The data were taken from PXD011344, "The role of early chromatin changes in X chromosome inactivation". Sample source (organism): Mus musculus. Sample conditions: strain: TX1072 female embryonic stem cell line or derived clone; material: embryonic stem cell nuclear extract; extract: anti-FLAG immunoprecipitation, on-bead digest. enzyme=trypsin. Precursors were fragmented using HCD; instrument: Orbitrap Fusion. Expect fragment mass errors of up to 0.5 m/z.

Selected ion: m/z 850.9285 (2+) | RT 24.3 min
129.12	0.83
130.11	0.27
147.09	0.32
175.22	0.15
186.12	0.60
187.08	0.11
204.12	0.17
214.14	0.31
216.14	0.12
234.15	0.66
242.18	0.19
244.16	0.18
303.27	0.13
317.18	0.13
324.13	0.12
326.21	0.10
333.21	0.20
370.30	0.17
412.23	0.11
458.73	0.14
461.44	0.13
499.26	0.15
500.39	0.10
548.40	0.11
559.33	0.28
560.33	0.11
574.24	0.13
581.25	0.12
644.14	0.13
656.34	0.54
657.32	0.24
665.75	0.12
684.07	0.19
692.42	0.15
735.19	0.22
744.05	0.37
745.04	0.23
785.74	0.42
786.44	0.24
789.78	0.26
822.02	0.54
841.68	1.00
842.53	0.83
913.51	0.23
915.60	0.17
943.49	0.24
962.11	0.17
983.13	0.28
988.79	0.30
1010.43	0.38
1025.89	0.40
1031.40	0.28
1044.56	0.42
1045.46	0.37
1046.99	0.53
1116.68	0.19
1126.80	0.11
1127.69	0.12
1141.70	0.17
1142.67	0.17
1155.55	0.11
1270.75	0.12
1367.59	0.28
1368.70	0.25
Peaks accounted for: y1-H2O = 129.12, y1 = 147.09, a2 = 186.12, b2 = 214.14, y2-H2O = 216.14, y2 = 234.15, y3 = 333.21, b4-H2O = 412.23, y5 or b5 = 559.33, y6 = 656.34, y6 13C = 657.32, y13²⁺ = 744.05, precursor-H2O²⁺ = 841.68, y8 = 913.51, b8 = 943.49, b9 = 1044.56, y10 = 1141.70, y11 = 1270.75, b12 = 1367.59, b12 13C = 1368.70
Potential peptides:
1. NVSEELDRTPPEVSK isolated at M+1 | 90%
2. QSVSGTPEENAASAKPK | 5%
More than one peptide fits the precursor and some of the fragments.
PTMs: none
Chemical formula: C71H118N20O28
Calculated mass: 1698.8424 Da
Cleavages seen: 9 of 14
Residues whose order the peaks leave open: N1-V2, S3-E4, L6-D7, P10-E12